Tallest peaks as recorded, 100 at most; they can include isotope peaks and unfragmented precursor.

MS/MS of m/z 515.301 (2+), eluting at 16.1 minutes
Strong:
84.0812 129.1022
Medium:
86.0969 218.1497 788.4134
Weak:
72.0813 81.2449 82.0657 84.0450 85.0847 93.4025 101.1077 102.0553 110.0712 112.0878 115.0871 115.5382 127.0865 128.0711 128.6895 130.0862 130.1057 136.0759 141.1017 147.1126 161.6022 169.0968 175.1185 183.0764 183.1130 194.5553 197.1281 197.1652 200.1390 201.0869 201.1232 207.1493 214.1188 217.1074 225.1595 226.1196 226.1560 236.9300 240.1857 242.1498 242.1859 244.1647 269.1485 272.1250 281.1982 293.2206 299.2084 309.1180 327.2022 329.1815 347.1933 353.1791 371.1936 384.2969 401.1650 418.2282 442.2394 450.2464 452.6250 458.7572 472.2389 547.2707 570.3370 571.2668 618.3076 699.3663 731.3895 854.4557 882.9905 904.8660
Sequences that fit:
  LKGLAEAEAK: 99%
Elemental formula: C45H80N12O15; Calculated monoisotopic mass: 1028.5866 Da; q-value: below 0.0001; Organism: Priestia megaterium; Measured neutral mass: 1028.587 Da; Order not shown by the fragments: none
Assignments:
- y1, 147.1126
- y2, 218.1497
- y3, 347.1933
- y4, 418.2282
- y5, 547.2707
- y6, 618.3076
- y7, 731.3895
- y8, 788.4134
- y9(2+), 458.7572
- b2, 242.1859
- b3, 299.2084
- y1-H2O, 129.1022
- y1-NH3, 130.0862
- y2-H2O, 200.1390
- y2-NH3, 201.1232
- y3-H2O, 329.1815
- y9-NH3(2+), 450.2464
- b2-NH3, 225.1595
- b3-H2O, 281.1982
- internal-GLA, 242.1498
- internal-AEA, 272.1250
- internal-GLAE, 371.1936
- internal-AEAE, 401.1650
- imm E-H2O, 84.0450
- imm K-NH3, 84.0812
- imm L/I, 86.0969
- imm K, 101.1077
- imm E, 102.0553
- imm K-NH3+i, 85.0847
- y1-H2O+i, 130.1057

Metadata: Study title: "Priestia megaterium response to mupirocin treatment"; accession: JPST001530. The origin of the sample is Priestia megaterium NBRC 15308 = ATCC 14581. The proteins were cleaved with trypsin. The measurements were made on Q Exactive.